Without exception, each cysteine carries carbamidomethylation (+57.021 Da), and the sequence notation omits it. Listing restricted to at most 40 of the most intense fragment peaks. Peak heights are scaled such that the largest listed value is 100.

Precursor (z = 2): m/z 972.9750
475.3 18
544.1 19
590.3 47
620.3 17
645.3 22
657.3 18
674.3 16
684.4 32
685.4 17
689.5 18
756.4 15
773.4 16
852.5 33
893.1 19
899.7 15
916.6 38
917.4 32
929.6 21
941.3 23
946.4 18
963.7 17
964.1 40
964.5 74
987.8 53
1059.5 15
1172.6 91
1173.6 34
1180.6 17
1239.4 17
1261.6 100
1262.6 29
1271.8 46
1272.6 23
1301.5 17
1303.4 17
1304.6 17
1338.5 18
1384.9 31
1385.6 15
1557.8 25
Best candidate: QSDDDIVNAANLVDTLNK
Est. probability: 90%
Elemental formula: C80H133N23O33
Theoretical neutral mass: 1943.9436 Da
Explained intensity: 48%
Protein: Uncharacterized protein (AB1Y20_021811, A0AB34JN90)
Protein's organism: Prymnesium parvum
Explained peaks:
475.3 18 y4
544.1 19 b5-NH3
590.3 47 y5
620.3 17 ?
645.3 22 ?
657.3 18 b6-NH3
674.3 16 b6
684.4 32 ?
685.4 17 ?
689.5 18 y6
756.4 15 b7-NH3
773.4 16 b7
852.5 33 ?
893.1 19 ?
899.7 15 ?
916.6 38 y8
917.4 32 ?
929.6 21 ?
941.3 23 b9-NH3
946.4 18 ?
963.7 17 ?
964.1 40 precursor-H2O^2+
964.5 74 ?
987.8 53 y9
1059.5 15 ?
1172.6 91 y11
1173.6 34 y11 isotope
1180.6 17 ?
1239.4 17 ?
1261.6 100 ?
1262.6 29 ?
1271.8 46 y12
1272.6 23 y12 isotope
1301.5 17 ?
1303.4 17 ?
1304.6 17 ?
1338.5 18 ?
1384.9 31 y13
1385.6 15 ?
1557.8 25 ?

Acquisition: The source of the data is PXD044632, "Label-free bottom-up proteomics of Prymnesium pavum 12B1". Source species: Prymnesium parvum. Sample conditions: strain: 12B1; material: lyophilized cell pellet; extract: tryptic peptides (urea/SDS lysate). Peptides were generated by digestion with trypsin. The spectra come from Orbitrap Fusion, and fragmentation was by CID. Fragment masses are of low resolution, good to about 0.5 m/z.